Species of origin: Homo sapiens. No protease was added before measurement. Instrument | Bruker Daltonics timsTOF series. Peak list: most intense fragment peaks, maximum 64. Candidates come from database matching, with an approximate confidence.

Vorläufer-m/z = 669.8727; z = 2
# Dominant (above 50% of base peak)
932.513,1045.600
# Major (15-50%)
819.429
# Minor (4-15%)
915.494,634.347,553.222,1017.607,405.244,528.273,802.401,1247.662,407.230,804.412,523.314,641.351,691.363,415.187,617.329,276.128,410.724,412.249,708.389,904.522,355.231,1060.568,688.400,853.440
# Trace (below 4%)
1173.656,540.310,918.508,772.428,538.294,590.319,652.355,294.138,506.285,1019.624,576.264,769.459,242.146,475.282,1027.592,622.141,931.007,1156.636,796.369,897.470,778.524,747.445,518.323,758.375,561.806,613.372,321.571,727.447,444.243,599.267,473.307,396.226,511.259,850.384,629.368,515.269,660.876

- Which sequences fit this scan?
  {"KYITQGQLLQF": "almost certain, 99%"}

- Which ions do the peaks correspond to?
  int. QL at 242.146; y2-18 at 276.128; y2 at 294.138; int. QLL at 355.231; b3 at 405.244; y3 at 407.230; int. GQLL at 412.249; int. TQGQ at 415.187; b4 at 506.285; b9^2 at 523.314; b5-17 at 617.329; b5 at 634.347; precursor-18^2 at 660.876; b6 at 691.363; b7-17 at 802.401; b7 at 819.429; a8 at 904.522; b8-17 at 915.494; b8 at 932.513; a9 at 1017.607; b9-18 at 1027.592; b9 at 1045.600; b10-17 at 1156.636; b10 at 1173.656